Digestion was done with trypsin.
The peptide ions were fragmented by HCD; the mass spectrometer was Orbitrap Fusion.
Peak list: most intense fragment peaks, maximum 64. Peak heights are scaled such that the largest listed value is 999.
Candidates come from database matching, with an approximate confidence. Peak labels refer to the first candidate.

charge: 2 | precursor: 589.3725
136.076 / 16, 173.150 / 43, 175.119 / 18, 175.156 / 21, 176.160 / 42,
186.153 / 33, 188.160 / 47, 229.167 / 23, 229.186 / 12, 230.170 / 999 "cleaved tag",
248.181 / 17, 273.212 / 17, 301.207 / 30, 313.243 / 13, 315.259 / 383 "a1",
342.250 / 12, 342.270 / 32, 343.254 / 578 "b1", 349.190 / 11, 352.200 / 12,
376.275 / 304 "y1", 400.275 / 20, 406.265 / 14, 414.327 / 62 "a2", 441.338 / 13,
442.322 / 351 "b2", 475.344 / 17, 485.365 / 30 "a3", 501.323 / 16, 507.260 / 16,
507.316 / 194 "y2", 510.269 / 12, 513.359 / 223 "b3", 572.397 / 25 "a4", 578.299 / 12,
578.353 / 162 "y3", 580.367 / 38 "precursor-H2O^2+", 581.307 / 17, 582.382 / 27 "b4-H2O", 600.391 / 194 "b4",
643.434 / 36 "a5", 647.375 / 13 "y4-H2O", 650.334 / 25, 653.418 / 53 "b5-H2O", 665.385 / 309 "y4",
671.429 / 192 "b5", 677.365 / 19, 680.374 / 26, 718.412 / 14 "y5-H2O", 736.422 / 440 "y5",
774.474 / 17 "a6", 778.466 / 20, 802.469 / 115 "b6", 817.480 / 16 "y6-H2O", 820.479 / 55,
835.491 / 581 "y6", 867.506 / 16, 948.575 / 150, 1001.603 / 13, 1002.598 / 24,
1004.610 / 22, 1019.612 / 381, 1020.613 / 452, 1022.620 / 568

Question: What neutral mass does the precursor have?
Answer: With 1.00728 as the proton mass, (m/z − 1.00728) × 2 = 1176.730 Da.

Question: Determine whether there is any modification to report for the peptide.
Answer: Yes (a TMT 6/10/11-plex tag on the N-terminus and a TMT 6/10/11-plex tag on K7).

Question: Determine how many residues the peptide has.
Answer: The peptide is 7 residues long.

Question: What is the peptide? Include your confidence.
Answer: (tmt)-IVASAMK(tmt)
How sure: firm
Runners-up: none